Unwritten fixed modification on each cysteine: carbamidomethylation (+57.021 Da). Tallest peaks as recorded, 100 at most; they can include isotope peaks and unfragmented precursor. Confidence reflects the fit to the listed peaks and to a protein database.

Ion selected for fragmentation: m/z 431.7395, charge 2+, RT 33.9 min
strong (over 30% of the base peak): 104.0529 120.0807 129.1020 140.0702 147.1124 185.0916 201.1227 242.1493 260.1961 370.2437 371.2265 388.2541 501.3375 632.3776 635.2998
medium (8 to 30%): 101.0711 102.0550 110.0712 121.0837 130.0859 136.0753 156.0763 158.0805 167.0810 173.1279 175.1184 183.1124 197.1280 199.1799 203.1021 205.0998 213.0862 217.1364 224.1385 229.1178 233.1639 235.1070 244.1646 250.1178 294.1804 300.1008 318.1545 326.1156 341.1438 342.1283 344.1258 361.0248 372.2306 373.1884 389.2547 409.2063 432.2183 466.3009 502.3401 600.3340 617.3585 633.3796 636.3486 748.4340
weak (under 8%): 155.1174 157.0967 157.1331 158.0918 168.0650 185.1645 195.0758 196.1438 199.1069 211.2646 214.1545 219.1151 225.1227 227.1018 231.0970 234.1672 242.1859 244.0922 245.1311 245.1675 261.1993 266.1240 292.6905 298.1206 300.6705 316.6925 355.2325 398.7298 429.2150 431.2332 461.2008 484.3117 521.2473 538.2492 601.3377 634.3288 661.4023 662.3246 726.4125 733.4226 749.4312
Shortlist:
- ETMLQLK 0.99
Modified residues: none
Formula: C37H67N9O12S
Theoretical neutral mass: 861.4630 Da
Matched intensity: 45%
Bond coverage: 6 of 6
Fragment matches: 147.1124 [y1 +K] | 260.1961 [y2 +L] | 388.2541 [y3 +Q] | 501.3375 [y4 +L] | 632.3776 [y5 +M] | 316.6925 [y5²⁺] | 733.4226 [y6 +T] | 231.0970 [b2 +ET] | 129.1020 [y1-H2O] | 130.0859 [y1-NH3] | 242.1859 [y2-H2O] | 370.2437 [y3-H2O] | 371.2265 [y3-NH3] | 484.3117 [y4-NH3] | 213.0862 [b2-H2O] | 344.1258 [b3-H2O] | 102.0550 [a1] | 203.1021 [a2] | 355.2325 [internal-LQL] | 373.1884 [internal-MLQ] | 101.0711 [immonium Q] | 104.0529 [immonium M] | 261.1993 [y2 iso1] | 372.2306 [y3-NH3 iso1] | 389.2547 [y3 iso1] | 502.3401 [y4 iso1] | 633.3796 [y5 iso1]

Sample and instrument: The specimen is from Actinia fragacea. Sample conditions: material: nematocysts; extract: SDT buffer protein extract, trypsin digest. Proteolysis: trypsin. Mass spectrometer used: Q Exactive HF.